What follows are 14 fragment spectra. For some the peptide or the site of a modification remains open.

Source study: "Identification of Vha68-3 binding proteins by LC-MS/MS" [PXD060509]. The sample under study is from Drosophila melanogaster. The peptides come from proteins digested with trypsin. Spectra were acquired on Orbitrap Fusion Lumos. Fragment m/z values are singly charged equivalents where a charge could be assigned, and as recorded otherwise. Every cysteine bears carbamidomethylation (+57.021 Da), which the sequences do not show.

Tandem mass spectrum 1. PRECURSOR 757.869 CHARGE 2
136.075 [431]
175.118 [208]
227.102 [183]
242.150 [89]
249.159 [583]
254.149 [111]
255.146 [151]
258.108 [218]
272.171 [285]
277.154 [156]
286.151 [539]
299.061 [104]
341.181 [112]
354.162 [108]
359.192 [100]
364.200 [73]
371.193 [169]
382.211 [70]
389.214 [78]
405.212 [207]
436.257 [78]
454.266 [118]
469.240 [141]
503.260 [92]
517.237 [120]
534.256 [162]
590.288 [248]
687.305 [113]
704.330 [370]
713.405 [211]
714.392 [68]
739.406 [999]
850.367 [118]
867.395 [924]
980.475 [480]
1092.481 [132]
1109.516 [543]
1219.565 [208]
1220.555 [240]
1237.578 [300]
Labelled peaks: -
Putative peptide: unassigned

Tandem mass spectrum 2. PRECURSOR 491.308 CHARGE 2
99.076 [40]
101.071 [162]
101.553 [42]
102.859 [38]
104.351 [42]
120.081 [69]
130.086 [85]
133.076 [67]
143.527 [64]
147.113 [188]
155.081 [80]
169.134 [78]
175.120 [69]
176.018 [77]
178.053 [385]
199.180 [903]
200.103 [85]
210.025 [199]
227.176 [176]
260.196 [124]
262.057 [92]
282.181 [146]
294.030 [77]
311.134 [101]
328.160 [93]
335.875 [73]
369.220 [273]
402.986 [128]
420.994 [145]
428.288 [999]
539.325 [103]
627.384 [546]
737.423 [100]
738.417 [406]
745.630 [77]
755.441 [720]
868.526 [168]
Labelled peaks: {"y1": 147.113, "y2": 260.196, "y4": 428.288, "y6": 627.384, "y7": 755.441, "y8": 868.526, "b2": 227.176, "y1-NH3": 130.086, "y5-NH3": 539.325, "y7-NH3": 738.417, "a2": 199.180, "internal-QA": 200.103, "internal-PAI": 282.181, "internal-QAQ": 328.160, "Q immonium": 101.071}
Putative peptide: LLQAQPAIK
How sure: high

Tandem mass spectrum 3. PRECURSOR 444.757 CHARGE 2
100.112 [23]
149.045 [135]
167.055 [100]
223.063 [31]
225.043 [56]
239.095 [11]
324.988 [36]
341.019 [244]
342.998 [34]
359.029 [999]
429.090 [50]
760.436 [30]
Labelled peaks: -
Putative peptide: SDLAIIEK
How sure: low

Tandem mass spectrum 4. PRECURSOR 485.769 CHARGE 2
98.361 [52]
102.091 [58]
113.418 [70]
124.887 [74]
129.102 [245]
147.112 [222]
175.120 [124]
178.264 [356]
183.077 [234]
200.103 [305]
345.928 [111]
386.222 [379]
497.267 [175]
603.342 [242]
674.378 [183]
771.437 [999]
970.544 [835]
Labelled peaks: {"y1": 147.112, "y5": 603.342, "y6": 674.378, "y7": 771.437, "y7++": 386.222, "b2": 200.103, "y1-H2O": 129.102, "b2-NH3": 183.077, "internal-PASQL": 497.267}
Putative peptide: AQPASQLQK
How sure: high

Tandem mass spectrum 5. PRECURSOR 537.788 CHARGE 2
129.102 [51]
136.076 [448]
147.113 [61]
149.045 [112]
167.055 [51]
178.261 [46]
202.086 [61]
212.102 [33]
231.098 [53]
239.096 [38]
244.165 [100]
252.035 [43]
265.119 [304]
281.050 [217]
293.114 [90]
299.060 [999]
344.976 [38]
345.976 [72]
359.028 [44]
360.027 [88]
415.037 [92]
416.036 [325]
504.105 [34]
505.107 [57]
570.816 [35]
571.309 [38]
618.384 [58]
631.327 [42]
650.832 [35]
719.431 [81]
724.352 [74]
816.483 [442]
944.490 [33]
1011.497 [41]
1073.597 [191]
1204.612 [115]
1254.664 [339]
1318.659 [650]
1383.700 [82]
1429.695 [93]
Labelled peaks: {"y1": 147.113, "y6": 618.384, "y7": 719.431, "y8": 816.483, "y1-H2O": 129.102, "a2": 231.098}
Putative peptide: EEPTTTVAVK
How sure: high

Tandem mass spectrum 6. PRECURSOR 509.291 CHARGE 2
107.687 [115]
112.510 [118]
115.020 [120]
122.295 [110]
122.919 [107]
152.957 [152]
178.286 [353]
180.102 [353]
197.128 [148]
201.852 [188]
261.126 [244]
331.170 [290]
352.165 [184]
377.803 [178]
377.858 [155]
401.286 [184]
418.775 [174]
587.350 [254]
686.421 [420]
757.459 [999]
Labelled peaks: {"y3": 401.286, "y5": 587.350, "y6": 686.421, "y7": 757.459, "b2": 261.126, "b2-CH4SO": 197.128}
Putative peptide: IM(+15.99)AVADLLR
How sure: high

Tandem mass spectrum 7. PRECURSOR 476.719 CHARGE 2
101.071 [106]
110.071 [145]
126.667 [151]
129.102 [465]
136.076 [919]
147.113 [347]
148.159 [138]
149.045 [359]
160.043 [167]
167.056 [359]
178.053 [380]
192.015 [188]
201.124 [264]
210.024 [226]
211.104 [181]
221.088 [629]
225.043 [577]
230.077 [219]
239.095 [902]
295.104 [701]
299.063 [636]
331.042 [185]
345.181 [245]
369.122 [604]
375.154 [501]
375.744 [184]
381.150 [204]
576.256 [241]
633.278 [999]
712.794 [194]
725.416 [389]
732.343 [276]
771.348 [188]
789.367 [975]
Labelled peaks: {"y5": 576.256, "y6": 633.278, "y7": 732.343, "y8": 789.367, "Y immonium": 136.076}
Putative peptide: YGVGSCGPR
How sure: high

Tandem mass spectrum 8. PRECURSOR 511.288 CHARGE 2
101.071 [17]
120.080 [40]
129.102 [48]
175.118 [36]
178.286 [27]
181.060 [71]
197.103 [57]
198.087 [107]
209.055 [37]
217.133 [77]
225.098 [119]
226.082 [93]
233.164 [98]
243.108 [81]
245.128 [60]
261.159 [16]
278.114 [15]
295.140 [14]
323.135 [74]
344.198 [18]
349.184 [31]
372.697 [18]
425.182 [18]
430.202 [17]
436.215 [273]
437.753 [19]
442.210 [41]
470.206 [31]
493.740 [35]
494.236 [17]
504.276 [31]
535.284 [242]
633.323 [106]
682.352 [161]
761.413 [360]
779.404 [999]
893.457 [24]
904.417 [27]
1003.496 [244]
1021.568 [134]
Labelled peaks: {"y1": 175.118, "y4": 504.276, "y5": 633.323, "y6": 761.413, "y7++": 437.753, "b2": 261.159, "y6-NH3++": 372.697, "a2": 233.164, "precursor": 1021.568, "F immonium": 120.080}
Putative peptide: FIKEESLR
How sure: high

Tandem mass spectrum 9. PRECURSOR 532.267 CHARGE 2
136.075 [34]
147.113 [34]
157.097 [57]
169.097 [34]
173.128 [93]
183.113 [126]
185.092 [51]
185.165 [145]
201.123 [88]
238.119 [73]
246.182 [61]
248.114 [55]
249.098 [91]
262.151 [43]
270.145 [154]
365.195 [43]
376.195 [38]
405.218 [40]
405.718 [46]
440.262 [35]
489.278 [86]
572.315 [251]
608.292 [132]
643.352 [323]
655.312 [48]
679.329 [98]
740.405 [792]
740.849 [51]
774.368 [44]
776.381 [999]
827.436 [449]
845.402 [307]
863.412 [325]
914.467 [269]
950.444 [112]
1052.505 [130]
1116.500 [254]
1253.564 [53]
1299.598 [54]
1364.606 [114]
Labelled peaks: -
Putative peptide: no reliable match

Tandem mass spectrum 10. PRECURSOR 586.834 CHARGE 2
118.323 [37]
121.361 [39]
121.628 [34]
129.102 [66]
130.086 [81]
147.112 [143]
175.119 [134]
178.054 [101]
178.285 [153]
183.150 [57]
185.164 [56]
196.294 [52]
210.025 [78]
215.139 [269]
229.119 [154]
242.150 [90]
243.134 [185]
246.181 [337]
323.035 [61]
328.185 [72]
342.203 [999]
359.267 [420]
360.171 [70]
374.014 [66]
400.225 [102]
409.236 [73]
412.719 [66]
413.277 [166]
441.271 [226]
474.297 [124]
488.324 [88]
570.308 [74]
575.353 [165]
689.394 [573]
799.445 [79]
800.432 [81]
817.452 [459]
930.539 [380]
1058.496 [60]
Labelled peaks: {"y1": 175.119, "y4": 488.324, "y5": 575.353, "y6": 689.394, "y7": 817.452, "y7++": 409.236, "y8": 930.539, "b2": 243.134, "y7-H2O": 799.445, "y7-NH3": 800.432, "y7-H2O++": 400.225, "a2": 215.139}
Putative peptide: ELLQNSSLIR
How sure: high

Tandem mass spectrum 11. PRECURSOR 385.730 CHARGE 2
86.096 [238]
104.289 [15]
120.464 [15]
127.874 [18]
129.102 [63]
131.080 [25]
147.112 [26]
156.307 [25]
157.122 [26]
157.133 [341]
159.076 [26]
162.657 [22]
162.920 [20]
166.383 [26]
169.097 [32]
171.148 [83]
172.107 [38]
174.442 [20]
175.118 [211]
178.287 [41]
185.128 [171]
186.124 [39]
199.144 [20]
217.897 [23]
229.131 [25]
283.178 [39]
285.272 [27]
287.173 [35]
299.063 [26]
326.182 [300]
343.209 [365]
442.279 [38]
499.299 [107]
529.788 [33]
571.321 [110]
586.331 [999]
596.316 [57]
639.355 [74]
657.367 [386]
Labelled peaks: {"y1": 175.118, "y3": 343.209, "y4": 442.279, "y5": 499.299, "y6": 586.331, "y7": 657.367, "b2": 185.128, "y2-NH3": 229.131, "y3-NH3": 326.182, "y7-H2O": 639.355, "a2": 157.133, "internal-AS-CO": 131.080, "internal-AS": 159.076, "internal-PA": 169.097, "L/I immonium": 86.096}
Putative peptide: LASGVPAR
How sure: high

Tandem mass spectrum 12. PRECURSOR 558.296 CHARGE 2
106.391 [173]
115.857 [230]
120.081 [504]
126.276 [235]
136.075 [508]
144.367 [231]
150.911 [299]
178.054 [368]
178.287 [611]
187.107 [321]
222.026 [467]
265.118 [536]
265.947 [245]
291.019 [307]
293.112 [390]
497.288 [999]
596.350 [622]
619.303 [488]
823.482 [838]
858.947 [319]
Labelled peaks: -
Putative peptide: none found

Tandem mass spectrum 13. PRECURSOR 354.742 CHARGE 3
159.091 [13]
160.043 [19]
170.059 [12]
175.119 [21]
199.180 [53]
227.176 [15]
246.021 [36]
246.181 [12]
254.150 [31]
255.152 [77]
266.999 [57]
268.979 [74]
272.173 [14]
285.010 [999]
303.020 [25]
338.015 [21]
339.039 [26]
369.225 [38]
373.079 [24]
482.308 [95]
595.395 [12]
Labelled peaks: -
Putative peptide: no reliable match

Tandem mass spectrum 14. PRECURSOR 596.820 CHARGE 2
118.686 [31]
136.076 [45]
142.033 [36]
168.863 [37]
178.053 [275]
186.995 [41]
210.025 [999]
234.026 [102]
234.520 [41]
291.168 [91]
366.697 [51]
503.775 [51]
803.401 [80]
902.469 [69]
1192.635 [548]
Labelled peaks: {"y3": 291.168, "b7": 803.401, "b8": 902.469, "precursor": 1192.635}
Putative peptide: RAFEEGLVGSK
How sure: low